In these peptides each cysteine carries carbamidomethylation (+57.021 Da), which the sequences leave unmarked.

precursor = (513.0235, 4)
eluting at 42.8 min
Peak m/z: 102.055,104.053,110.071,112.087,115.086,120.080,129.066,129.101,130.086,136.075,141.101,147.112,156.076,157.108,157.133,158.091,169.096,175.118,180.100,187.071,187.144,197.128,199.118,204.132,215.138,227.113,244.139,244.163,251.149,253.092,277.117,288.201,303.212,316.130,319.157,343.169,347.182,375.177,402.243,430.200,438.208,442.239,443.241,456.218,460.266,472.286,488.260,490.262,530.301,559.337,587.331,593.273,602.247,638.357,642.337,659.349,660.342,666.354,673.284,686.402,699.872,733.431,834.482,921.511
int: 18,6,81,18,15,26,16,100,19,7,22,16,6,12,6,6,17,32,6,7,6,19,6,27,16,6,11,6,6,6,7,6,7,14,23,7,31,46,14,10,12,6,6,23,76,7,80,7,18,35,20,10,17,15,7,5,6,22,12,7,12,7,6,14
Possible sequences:
- RSMIVPAM(+15.99)LGHTIAVHN(+0.98)GK (confidence 90%)
Modified residues: oxidation on M8 and deamidation on N17
Molecular formula: C88H149N27O25S2
Theoretical neutral mass: 2048.0659 Da
Error: -0.5 ppm
Cleavages seen: 8 of 18
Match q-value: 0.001
Protein match: Small ribosomal subunit protein uS19 (rpsS, Q9L0D6)
Location: 37-55
Neutral mass: 2048.065 Da
Stretches of unproven order: R1-S2, P6-V15
Assignments: 129.101 y(1)-H2O | 110.071 imm H | 488.260 b(4) | 460.266 a(4) | 375.177 b(3) | 559.337 a(5) | 347.182 a(3) | 204.132 y(2) | 319.157 y(3) | 456.218 y(4) | 587.331 b(5) | 130.086 y(1)-NH3 | 112.087 imm R-NH3 | 147.112 y(1) | 316.130 internal PAM(+15.99) | 438.208 y(4)-H2O | 244.139 b(2) | 104.053 imm M | 227.113 b(2)-NH3

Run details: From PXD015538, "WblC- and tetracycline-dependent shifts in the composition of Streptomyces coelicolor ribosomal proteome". The sample comes from Streptomyces coelicolor A3(2). The protease here was trypsin. Instrument: Q Exactive; fragmentation: HCD.